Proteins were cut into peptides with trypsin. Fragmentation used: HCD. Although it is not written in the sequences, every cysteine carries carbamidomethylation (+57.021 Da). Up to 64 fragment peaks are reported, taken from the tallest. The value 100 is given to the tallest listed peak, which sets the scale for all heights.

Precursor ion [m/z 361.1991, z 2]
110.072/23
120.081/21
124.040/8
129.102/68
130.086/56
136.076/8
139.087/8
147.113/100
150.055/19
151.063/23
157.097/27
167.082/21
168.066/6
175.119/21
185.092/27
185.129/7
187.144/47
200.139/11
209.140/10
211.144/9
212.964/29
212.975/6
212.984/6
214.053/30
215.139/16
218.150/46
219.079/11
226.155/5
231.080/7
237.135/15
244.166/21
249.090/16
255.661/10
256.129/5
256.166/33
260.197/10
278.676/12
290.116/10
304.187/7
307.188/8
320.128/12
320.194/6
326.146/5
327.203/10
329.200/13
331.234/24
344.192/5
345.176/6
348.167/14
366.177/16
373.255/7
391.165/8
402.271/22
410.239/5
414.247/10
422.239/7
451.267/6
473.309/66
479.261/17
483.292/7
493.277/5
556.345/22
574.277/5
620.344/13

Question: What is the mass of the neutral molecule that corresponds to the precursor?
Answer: Neutral mass = 2 × (m/z − 1.00728) = 720.384 Da.

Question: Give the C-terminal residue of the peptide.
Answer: Lysine (K).

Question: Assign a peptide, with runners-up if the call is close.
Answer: {"TM(+15.99)AALAK": 0.99}

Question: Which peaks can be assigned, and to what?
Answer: {"y1-H2O": 129.102, "y1-NH3": 130.086, "y1": 147.113, "b2-CH4SO": 185.092, "y2-H2O": 200.139, "y2": 218.150, "b2-H2O": 231.080, "b2": 249.090, "b3-CH4SO": 256.129, "internal-AAL": 256.166, "internal-M(+15.99)AA": 290.116, "b3": 320.128, "internal-AALA": 327.203, "parent-CH4SO++": 329.200, "y3": 331.234, "b4": 391.165, "y4": 402.271, "y5": 473.309, "y6-CH4SO": 556.345, "y6": 620.344}

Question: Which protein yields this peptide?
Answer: cAMP-dependent protein kinase type I-alpha regulatory subunit (prkar1aa, Q5I0F6, Danio rerio), residues 122 to 128; it is shared, with other genes numbering 2.